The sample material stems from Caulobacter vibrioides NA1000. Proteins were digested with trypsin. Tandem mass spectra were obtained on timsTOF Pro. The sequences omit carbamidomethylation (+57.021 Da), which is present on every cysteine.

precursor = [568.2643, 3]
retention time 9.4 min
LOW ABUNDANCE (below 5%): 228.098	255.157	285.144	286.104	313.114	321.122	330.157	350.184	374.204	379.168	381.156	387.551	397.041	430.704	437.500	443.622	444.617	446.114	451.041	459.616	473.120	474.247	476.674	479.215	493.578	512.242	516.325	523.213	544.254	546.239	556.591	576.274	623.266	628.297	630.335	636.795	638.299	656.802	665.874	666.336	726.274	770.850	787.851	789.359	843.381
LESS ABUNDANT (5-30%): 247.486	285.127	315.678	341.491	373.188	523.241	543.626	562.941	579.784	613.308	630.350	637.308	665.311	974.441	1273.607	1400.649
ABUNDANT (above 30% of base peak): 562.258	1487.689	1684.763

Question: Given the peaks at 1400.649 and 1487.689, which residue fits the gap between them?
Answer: The spacing of 87.040 matches serine (S), whose residue mass is 87.032.

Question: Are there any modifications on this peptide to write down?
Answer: Yes, deamidation on N11.

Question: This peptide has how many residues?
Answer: 16 residues long.

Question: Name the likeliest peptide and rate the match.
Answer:
1. QSSAGNLANDN[Deamidated]GRNQR - 0.98

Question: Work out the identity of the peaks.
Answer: 286.104 [b3-NH3+], 315.678 [y5++], 373.188 [y6++], 430.704 [y7++], 479.215 [y8-NH3++], 523.241 [y9++], 562.258 [parent-H2O+++], 579.784 [y10++], 613.308 [y5-NH3+], 628.297 [y11-NH3++], 630.350 [y5+], 636.795 [y11++], 656.802 [y12-NH3++], 665.311 [y12++], 787.851 [y15++], 843.381 [b9+], 974.441 [y8+], 1400.649 [y13+], 1487.689 [y14+]

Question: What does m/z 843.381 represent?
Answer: At m/z 843.381: b9+, corresponding to the first 9 residues (QSSAGNLAN), charge 1+.

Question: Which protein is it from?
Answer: TonB dependent receptor (CCNA_03615, A0A0H3CDK2), residues 275 to 290.

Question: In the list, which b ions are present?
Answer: b9.

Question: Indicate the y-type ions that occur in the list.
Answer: y5, y6, y7, y8, y9, y10, y11, y12, y13, y14 and y15.